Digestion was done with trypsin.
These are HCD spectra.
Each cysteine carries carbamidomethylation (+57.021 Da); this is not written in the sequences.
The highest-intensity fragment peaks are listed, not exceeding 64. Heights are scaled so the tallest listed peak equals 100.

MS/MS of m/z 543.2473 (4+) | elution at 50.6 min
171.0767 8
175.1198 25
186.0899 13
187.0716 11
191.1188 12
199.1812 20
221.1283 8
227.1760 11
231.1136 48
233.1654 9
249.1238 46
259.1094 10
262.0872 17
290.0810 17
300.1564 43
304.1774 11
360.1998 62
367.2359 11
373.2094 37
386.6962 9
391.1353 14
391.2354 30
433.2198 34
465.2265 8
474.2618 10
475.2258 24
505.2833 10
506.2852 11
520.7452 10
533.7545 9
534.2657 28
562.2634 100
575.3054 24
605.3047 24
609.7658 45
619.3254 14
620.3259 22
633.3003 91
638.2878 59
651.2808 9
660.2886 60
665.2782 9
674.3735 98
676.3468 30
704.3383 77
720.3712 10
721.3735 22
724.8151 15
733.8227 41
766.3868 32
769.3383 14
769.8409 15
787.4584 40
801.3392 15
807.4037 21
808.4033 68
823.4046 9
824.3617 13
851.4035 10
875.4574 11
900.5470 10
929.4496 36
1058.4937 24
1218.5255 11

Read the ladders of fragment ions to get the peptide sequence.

Precursor neutral mass is 2168.960 Da (m/z 543.2473, charge state 4+).

y ladder, starting at 19.018 for water plus a proton, read from the C-terminus:
y1 175.1198: +156.1020 = R
y3 360.1998: +185.0800 = a gap consistent with A + N, or G + Q
y4 475.2258: +115.0260 = D
y5 638.2878: +163.0620 = Y
y6 766.3868: +128.0990 = K
y7 929.4496: +163.0628 = Y
y8 1058.4937: +129.0441 = E
y9 1218.5255: +160.0318 = C(+57.02)
Delta (MH+ - last y): 951.44 = a gap, not read here

b ions in order from the N-terminus, measured from a proton (1.007):
b2 304.1774: +303.1701 = a gap consistent with F + R
b3 433.2198: +129.0424 = E
b4 562.2634: +129.0436 = E
b5 633.3003: +71.0369 = A
b6 704.3383: +71.0380 = A
b7 851.4035: +147.0652 = F

Joining the ladders at b 851.4035 and y 1218.5255: 101.05 = T

Combined: (303.1701 Da)EEAAFTCEYKYD(185.0800 Da)R. These steps give only the mass of each gap.

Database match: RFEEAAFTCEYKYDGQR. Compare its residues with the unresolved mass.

RF accounts for the 303.1701 gap (calc. 303.170).
GQ accounts for the 185.0800 gap (calc. 185.080).
Its calculated mass is 2168.959 Da, and the precursor gives 2168.960.

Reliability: 99%
Peak assignments: 175.1198: y1, 221.1283: internal FT-CO, 231.1136: internal FT-H2O, 249.1238: internal FT, 262.0872: internal TC, 290.0810: internal CE, 304.1774: b2, 360.1998: y3, 433.2198: b3, 465.2265: y7²⁺, 475.2258: y4, 520.7452: y8-H2O²⁺, 534.2657: a4, 562.2634: b4, 605.3047: a5, 609.7658: y9²⁺, 633.3003: b5, 638.2878: y5, 651.2808: y10-H2O²⁺, 660.2886: y10²⁺, 676.3468: a6, 704.3383: b6, 724.8151: y11-H2O²⁺, 733.8227: y11²⁺, 766.3868: y6, 769.3383: y12²⁺, 769.8409: y12²⁺ iso1, 851.4035: b7, 929.4496: y7, 1058.4937: y8, 1218.5255: y9
Further peaks fit a co-eluting peptide: EFSTNNPFK (2+), giving 391.2354: y3, 619.3254: y5, 720.3712: y6, 807.4037: y7